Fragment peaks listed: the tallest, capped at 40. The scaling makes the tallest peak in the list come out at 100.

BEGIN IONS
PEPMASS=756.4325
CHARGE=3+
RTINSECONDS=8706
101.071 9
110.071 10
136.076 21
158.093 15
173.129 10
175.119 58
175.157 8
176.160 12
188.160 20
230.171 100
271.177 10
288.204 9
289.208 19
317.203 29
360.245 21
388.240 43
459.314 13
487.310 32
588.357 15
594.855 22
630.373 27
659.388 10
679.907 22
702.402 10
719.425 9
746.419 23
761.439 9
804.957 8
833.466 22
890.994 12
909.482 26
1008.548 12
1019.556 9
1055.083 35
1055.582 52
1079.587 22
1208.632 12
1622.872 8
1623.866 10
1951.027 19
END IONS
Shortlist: {"[TMT6plex]-SAVTGGK[TMT6plex]EAVYSGVQSLR": 0.99}
Calculated monoisotopic mass: 2266.2687 Da; Mass error: +3.1 ppm; Bonds covered: 14 of 17; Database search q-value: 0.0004; Protein: Zinc finger CCCH-type antiviral protein 1 (Zc3hav1, Q3UPF5); Protein positions: 498-515; Species: Mus musculus; Order not shown by the fragments: V14-S16
Assignments: 101.07 = imm. Q | 136.08 = imm. Y | 158.09 = y1-NH3 | 175.12 = y1 | 230.17 = tag ion | 271.18 = y2-NH3 | 288.20 = y2 | 289.21 = a1 | 317.20 = b1 | 360.25 = a2 | 388.24 = b2 | 459.31 = a3 | 487.31 = b3 | 588.36 = b4 | 594.86 = b8++ | 630.37 = b9++ | 659.39 = y6 | 679.91 = b10++ | 702.40 = b6 | 746.42 = y7 | 761.44 = b11++ | 804.96 = b12++ | 833.47 = b13++ | 890.99 = y15++ | 909.48 = y8 | 1008.55 = y9 | 1079.59 = y10 | 1208.63 = y11

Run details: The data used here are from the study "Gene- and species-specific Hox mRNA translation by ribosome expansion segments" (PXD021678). The sample was prepared from Mus musculus. Recorded for this sample: strain: C3H/10T1/2; material: cell lysate; extract: 4xS1m aptamer RNA pulldown, RNase A eluate. Cleavage enzyme: trypsin. Acquired on LTQ Orbitrap Elite with HCD.